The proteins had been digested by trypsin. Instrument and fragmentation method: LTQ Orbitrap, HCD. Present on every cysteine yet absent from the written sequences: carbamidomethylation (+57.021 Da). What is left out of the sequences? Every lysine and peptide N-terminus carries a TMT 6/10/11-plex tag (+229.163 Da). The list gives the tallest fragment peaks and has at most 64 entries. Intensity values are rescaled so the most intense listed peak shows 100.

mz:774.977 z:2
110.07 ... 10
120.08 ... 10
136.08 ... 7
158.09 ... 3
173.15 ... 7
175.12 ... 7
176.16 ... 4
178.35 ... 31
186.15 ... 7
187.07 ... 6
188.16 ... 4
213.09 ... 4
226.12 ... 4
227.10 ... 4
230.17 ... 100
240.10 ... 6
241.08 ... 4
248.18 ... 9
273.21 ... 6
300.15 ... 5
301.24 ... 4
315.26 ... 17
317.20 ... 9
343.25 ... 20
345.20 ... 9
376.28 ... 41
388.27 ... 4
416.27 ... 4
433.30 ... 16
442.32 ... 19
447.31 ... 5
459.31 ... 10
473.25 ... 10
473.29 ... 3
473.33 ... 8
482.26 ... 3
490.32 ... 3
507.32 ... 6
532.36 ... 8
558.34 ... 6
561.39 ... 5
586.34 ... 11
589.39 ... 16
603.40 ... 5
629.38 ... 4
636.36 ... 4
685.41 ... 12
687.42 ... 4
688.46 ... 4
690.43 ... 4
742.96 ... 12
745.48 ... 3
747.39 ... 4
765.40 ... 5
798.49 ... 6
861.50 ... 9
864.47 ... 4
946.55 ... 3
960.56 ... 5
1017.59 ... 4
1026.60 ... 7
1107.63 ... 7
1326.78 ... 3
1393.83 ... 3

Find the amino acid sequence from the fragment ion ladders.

The precursor sits at m/z 774.977 with charge 2+, so the neutral mass is 1547.939 Da.

Reading the y ions from the C-terminus, with water plus a proton (19.018) as the start:
y1 376.28: +357.26 = K(+229.16)
y2 433.30: +57.02 = G
y3 532.36: +99.06 = V
y4 603.40: +71.04 = A
y5 690.43: +87.03 = S
y7 861.50: +171.07 = a gap (could be G + N, in either order)
y8 960.56: +99.06 = V
y9 1107.63: +147.07 = F
From the final y ion to the whole peptide (MH+): 441.32 = a gap (could be L/I + V, after taking off the terminal +229.16, in either order)

b series, reading in from the N-terminus, initial value a proton (1.007):
b1 343.25: +342.24 = L/I with the terminal +229.16
b2 442.32: +99.07 = V
b3 589.39: +147.07 = F
b4 688.46: +99.07 = V
b5 745.48: +57.02 = G
b7 946.55: +201.07 = a gap (could be N + S, in either order)
b8 1017.59: +71.04 = A
Going from the last b ion to the whole peptide (MH+ minus water): 513.35 = a gap (could be K(+229.16) + R, in either order)

Between the cleavages of b 745.48 and y 690.43, by the precursor mass: 114.04 = N

The peptide matched here is IVFVGNSAVGK; its mass is calculated as 1547.944 Da. These steps cannot tell L from I.

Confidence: very strong, 99%
Marked peaks:
* 120.08 = imm. F
* 230.17 = tag ion
* 315.26 = a1
* 343.25 = b1
* 376.28 = y1
* 416.27 = y2-NH3
* 433.30 = y2
* 442.32 = b2
* 532.36 = y3
* 561.39 = a3
* 589.39 = b3
* 603.40 = y4
* 688.46 = b4
* 690.43 = y5
* 745.48 = b5
* 861.50 = y7
* 946.55 = b7
* 960.56 = y8
* 1017.59 = b8
* 1107.63 = y9